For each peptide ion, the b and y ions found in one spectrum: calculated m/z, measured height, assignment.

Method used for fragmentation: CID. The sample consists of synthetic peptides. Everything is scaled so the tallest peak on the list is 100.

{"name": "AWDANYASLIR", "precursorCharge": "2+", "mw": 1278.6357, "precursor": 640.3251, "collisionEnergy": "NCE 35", "peaks": [[258.124, 29, "b2"], [288.203, 16, "y2"], [373.151, 27, "b3"], [401.287, 15, "y3"], [444.188, 16, "b4"], [488.319, 60, "y4"], [511.767, 1, "y9++"], [558.231, 14, "b5"], [559.356, 89, "y5"], [604.807, 10, "y10++"], [721.294, 26, "b6"], [722.420, 46, "y6"], [792.331, 15, "b7"], [836.462, 44, "y7"], [879.363, 4, "b8"], [907.500, 36, "y8"], [992.447, 8, "b9"], [1022.527, 100, "y9"], [1105.531, 21, "b10"]]}

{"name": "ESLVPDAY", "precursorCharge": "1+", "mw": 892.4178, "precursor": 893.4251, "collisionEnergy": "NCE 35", "peaks": [[429.234, 4, "b4"], [465.198, 100, "y4"], [564.266, 4, "y5"], [641.314, 2, "b6"], [677.350, 2, "y6"], [712.351, 33, "b7"]]}

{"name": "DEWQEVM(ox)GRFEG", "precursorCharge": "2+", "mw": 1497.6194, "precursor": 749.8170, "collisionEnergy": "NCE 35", "peaks": [[245.077, 5, "b2"], [352.150, 5, "y3"], [356.658, 2, "y6++"], [406.192, 2, "y7++"], [431.156, 5, "b3"], [470.713, 2, "y8++"], [508.251, 6, "y4"], [534.743, 4, "y9++"], [559.215, 8, "b4"], [565.273, 24, "y5"], [574.245, 11, "b9++"], [627.782, 19, "y10++"], [647.780, 23, "b10++"], [688.257, 16, "b5"], [692.304, 18, "y11++"], [712.308, 100, "y6"], [787.326, 9, "b6"], [811.377, 14, "y7"], [934.361, 13, "b7"], [940.419, 18, "y8"], [991.383, 4, "b8"], [1068.478, 12, "y9"], [1147.484, 13, "b9"], [1254.557, 7, "y10"], [1294.552, 7, "b10"]]}

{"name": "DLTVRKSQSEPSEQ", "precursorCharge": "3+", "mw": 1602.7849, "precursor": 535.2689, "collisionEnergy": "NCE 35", "peaks": [[460.204, 2, "y4"], [572.801, 5, "b10++"], [621.328, 2, "b11++"], [664.844, 15, "b12++"], [688.344, 2, "y12++"], [729.365, 100, "b13++"]]}

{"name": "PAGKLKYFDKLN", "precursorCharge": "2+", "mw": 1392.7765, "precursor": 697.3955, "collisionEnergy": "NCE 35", "peaks": [[226.119, 2, "b3"], [246.145, 1, "y2"], [354.214, 5, "b4"], [374.240, 5, "y3"], [467.298, 5, "b5"], [489.267, 2, "y4"], [510.779, 2, "b9++"], [574.827, 21, "b10++"], [595.393, 6, "b6"], [613.351, 9, "y10++"], [631.369, 100, "b11++"], [636.335, 4, "y5"], [648.869, 4, "y11++"], [758.456, 3, "b7"], [799.398, 9, "y6"], [905.524, 5, "b8"], [927.493, 6, "y7"], [1020.551, 13, "b9"], [1040.578, 6, "y8"], [1148.646, 5, "b10"]]}

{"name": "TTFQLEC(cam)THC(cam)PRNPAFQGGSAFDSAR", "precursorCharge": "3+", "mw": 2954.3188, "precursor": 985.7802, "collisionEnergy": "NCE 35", "peaks": [[333.188, 21, "y3"], [448.215, 3, "y4"], [478.230, 1, "b4"], [498.231, 1, "y10++"], [591.314, 4, "b5"], [595.283, 3, "y5"], [639.766, 1, "b10++"], [655.810, 4, "y13++"], [666.321, 3, "y6"], [712.831, 3, "y14++"], [720.356, 2, "b6"], [753.353, 6, "y7"], [766.343, 4, "b12++"], [790.882, 6, "y15++"], [810.374, 9, "y8"], [823.364, 21, "b13++"], [839.408, 100, "y16++"], [867.396, 25, "y9"], [871.891, 3, "b14++"], [880.387, 4, "b7"], [907.409, 20, "b15++"], [919.424, 92, "y17++"], [995.454, 6, "y10"], [1038.477, 26, "y19++"], [1044.973, 14, "b17++"], [1073.483, 4, "b18++"], [1101.994, 7, "b19++"], [1118.494, 69, "b9"], [1142.522, 13, "y11"], [1145.510, 3, "b20++"], [1181.029, 4, "b21++"], [1183.013, 66, "y21++"], [1213.560, 3, "y12"], [1239.556, 45, "y22++"], [1254.563, 2, "b22++"], [1278.524, 27, "b10"], [1303.585, 16, "y23++"], [1310.612, 18, "y13"], [1312.076, 27, "b23++"], [1375.577, 2, "b11"], [1377.119, 14, "y24++"], [1391.111, 4, "b25++"], [1424.655, 5, "y14"], [1645.721, 2, "b13"], [1960.879, 1, "b16"]]}

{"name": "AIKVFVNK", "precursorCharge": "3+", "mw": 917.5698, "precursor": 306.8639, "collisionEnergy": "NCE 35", "peaks": [[147.113, 3, "y1"], [157.115, 32, "b3++"], [180.616, 2, "y3++"], [185.128, 12, "b2"], [254.150, 6, "y4++"], [261.156, 11, "y2"], [280.184, 4, "b5++"], [329.718, 3, "b6++"], [360.224, 21, "y3"], [367.732, 100, "y6++"], [412.292, 3, "b4"], [424.274, 40, "y7++"], [507.293, 4, "y4"], [559.360, 3, "b5"], [606.361, 2, "y5"]]}

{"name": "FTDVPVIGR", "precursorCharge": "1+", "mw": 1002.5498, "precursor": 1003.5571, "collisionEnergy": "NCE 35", "peaks": [[541.346, 9, "y5"], [560.271, 1, "b5"], [640.414, 100, "y6"], [755.441, 3, "y7"]]}

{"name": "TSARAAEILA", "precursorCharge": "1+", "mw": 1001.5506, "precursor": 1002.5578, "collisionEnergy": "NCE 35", "peaks": [[416.225, 13, "b4"], [487.262, 6, "b5"], [558.299, 8, "b6"], [687.342, 100, "b7"], [743.441, 8, "y7"], [800.426, 30, "b8"], [814.478, 12, "y8"], [901.510, 9, "y9"], [913.510, 66, "b9"]]}

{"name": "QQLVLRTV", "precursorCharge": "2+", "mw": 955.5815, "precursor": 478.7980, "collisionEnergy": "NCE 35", "peaks": [[219.134, 7, "y2"], [257.124, 4, "b2"], [350.739, 4, "y6++"], [370.208, 7, "b3"], [375.235, 48, "y3"], [420.259, 33, "b7++"], [488.319, 100, "y4"], [587.388, 22, "y5"], [700.472, 15, "y6"]]}

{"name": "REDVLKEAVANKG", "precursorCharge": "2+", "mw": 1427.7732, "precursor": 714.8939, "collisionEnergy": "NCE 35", "peaks": [[286.151, 2, "b2"], [318.177, 4, "y3"], [389.214, 7, "y4"], [401.178, 15, "b3"], [471.256, 2, "b8++"], [488.283, 4, "y5"], [500.246, 4, "b4"], [556.309, 5, "b10++"], [559.320, 8, "y6"], [613.330, 23, "b5"], [677.378, 100, "b12++"], [688.362, 6, "y7"], [741.425, 13, "b6"], [816.457, 3, "y8"], [870.468, 8, "b7"], [929.541, 2, "y9"], [941.505, 7, "b8"], [1028.610, 11, "y10"], [1040.573, 22, "b9"], [1111.611, 19, "b10"], [1143.637, 2, "y11"], [1225.654, 7, "b11"], [1272.679, 1, "y12"]]}